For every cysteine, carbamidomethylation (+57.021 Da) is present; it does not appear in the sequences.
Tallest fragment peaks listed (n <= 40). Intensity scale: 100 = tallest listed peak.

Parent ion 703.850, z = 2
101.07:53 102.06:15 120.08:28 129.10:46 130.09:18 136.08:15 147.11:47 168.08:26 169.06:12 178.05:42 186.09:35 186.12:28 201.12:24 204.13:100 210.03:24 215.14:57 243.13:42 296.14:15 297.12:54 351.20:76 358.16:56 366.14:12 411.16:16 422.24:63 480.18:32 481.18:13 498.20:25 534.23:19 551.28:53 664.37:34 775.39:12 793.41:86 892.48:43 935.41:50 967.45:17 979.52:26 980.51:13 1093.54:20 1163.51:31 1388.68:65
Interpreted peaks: 101.07 a1 | 102.06 immonium E | 120.08 immonium F | 129.10 y1-H2O | 130.09 y1-NH3 | 147.11 y1 | 168.08 b2-H2O | 169.06 b2-NH3 | 186.09 b2 | 186.12 y2-H2O | 204.13 y2 | 215.14 EI-CO internal | 243.13 EI internal | 296.14 b3-H2O | 297.12 b3-NH3 | 351.20 y3 | 411.16 b4-NH3 | 422.24 y4 | 498.20 b5-NH3 | 551.28 y5 | 664.37 y6 | 775.39 y7-H2O | 793.41 y7 | 892.48 y8 | 967.45 b9-H2O | 979.52 y9 | 1093.54 y10
Best match: QGQNSVEIEAFGK
Est. probability: 99%
Chemical formula: C60H95N17O22; Matched intensity: 73%; Bond coverage: 11 of 12; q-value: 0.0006

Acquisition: Proteins were subjected to digestion with trypsin. For these measurements the instrument was Orbitrap Fusion. Fragments with a clear isotope pattern were recalculated as singly charged ions.